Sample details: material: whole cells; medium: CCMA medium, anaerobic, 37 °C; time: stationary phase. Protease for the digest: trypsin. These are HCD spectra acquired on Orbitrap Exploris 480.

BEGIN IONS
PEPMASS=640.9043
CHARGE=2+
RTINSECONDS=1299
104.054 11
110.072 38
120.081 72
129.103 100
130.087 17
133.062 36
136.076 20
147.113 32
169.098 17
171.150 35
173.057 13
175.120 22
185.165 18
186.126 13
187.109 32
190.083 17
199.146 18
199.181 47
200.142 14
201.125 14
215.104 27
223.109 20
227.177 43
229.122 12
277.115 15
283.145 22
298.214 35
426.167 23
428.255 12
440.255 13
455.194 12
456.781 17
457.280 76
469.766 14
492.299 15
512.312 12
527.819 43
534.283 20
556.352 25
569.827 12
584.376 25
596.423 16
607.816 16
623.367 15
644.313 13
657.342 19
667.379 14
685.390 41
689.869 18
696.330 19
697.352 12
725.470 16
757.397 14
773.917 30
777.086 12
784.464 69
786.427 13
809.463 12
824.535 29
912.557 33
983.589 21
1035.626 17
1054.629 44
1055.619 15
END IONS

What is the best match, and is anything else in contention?
- LLAAKVEVPNVK, probability 99%

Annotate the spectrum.
147.113	y1 +K
457.280	y4 +PNV
556.352	y5 +V
685.390	y6 +E
784.464	y7 +V
912.557	y8 +K
456.781	y8++
983.589	y9 +A
492.299	y9++
1054.629	y10 +A
527.819	y10++
227.177	b2 +LL
298.214	b3 +A
596.423	b6 +AKV
725.470	b7 +E
824.535	b8 +V
1035.626	b10 +PN
129.103	y1-H2O
130.087	y1-NH3
440.255	y4-NH3
667.379	y6-H2O
199.181	a2
200.142	int. AK
428.255	int. AKVE

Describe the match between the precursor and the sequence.
Using the theoretical m/z of 640.9005, one obtains an error of +6.0 ppm.

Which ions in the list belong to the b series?
b2, b3, b6, b7, b8 and b10.

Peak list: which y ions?
y1, y4, y5, y6, y7, y8, y9 and y10.

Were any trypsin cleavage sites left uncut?
Yes; the enzyme missed 1, after K5.